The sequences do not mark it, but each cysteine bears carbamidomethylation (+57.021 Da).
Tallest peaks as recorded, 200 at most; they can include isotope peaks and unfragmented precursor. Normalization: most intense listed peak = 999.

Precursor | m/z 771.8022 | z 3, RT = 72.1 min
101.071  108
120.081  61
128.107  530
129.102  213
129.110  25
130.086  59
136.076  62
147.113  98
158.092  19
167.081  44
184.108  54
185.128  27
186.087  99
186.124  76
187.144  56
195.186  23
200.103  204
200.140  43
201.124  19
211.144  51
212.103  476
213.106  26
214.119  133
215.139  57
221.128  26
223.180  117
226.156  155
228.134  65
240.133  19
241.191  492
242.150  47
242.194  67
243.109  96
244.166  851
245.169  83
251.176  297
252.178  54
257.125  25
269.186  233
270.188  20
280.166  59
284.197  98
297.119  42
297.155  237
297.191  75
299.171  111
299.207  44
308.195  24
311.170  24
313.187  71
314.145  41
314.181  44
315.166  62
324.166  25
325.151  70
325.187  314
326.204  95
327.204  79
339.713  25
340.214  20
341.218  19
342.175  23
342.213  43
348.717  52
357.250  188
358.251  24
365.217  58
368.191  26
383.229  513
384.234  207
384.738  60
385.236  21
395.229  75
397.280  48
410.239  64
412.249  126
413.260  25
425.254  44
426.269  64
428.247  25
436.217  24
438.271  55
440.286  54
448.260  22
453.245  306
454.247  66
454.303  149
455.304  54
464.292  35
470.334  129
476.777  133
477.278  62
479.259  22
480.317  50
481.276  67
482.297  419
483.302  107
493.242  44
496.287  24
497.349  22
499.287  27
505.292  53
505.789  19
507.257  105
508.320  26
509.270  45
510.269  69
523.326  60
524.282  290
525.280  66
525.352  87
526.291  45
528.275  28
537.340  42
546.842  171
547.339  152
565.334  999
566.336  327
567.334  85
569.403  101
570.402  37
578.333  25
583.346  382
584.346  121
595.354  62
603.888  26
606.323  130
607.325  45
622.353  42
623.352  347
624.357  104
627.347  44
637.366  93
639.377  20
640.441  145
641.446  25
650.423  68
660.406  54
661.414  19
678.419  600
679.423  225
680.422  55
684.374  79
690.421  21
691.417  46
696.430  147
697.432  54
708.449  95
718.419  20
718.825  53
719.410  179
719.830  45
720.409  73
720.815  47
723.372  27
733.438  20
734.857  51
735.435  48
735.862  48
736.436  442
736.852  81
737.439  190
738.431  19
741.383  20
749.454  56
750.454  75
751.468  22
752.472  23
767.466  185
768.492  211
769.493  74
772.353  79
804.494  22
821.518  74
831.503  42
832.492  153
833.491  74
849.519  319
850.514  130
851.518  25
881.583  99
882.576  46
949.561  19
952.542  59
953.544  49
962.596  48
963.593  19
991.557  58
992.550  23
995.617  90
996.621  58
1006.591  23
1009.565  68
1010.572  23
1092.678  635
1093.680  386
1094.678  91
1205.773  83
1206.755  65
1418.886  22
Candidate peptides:
  [Acetyl]-LLGGVTIAQGGVLPNIQAVLLPK [confident]
PTMs: acetylation on the N-terminus; Bonds covered: 21 of 22; Measured neutral mass: 2312.385 Da
Ions assigned:
101.071,imm(Q)
128.107,a1
129.102,y1-H2O
129.110,a1 13C
130.086,y1-NH3
147.113,y1
158.092,internal-QG-CO
184.108,internal-PN-CO
185.128,internal-IA
186.087,internal-QG
187.144,internal-TI-CO
200.103,internal-AQ
200.140,internal-NI-CO
201.124,internal-VT
211.144,internal-LP
212.103,internal-PN
213.106,internal-PN 13C
214.119,internal-GGV
215.139,internal-TI
226.156,y2-H2O
228.134,internal-NI
241.191,a2
242.150,internal-IQ
242.194,a2 13C
243.109,internal-QGG
244.166,y2
245.169,y2 13C
251.176,b2-H2O
252.178,b2-H2O 13C
257.125,internal-AQG
269.186,b2
270.188,b2 13C
284.197,internal-AVL
299.171,internal-QAV
308.195,b3-H2O
313.187,internal-IAQ
314.145,internal-AQGG
315.166,internal-GGVT
325.187,internal-LPN
326.204,b3
327.204,internal-LGGV
342.175,internal-QGGV
357.250,y3
358.251,y3 13C
365.217,b4-H2O
383.229,b4
384.234,b4 13C
385.236,b4 13C2
397.280,internal-AVLL
438.271,internal-LPNI
453.245,internal-PNIQ
454.247,internal-PNIQ 13C
454.303,a5
455.304,a5 13C
464.292,b5-H2O
470.334,y4
482.297,b5
483.302,b5 13C
524.282,internal-PNIQA
525.280,internal-PNIQA 13C
546.842,y10++
547.339,y10++ 13C
565.334,b6-H2O
566.336,b6-H2O 13C
567.334,b6-H2O 13C2
569.403,y5
570.402,y5 13C
583.346,b6
584.346,b6 13C
623.352,internal-PNIQAV
624.357,internal-PNIQAV 13C
640.441,y6
641.446,y6 13C
678.419,b7-H2O
679.423,b7-H2O 13C
680.422,b7-H2O 13C2
696.430,b7
697.432,b7 13C
749.454,b8-H2O
751.468,y7-NH3
767.466,b8
768.492,y7
769.493,y7 13C
881.583,y8
952.542,b10
953.544,b10 13C
991.557,b11-H2O
995.617,y9
996.621,y9 13C
1009.565,b11
1010.572,b11 13C
1092.678,y10
1093.680,y10 13C
1094.678,y10 13C2
1205.773,y11
1418.886,y14

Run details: The sample comes from Homo sapiens. Sample details: material: ejaculated spermatozoa. The sample was digested using trypsin. Acquired with HCD fragmentation.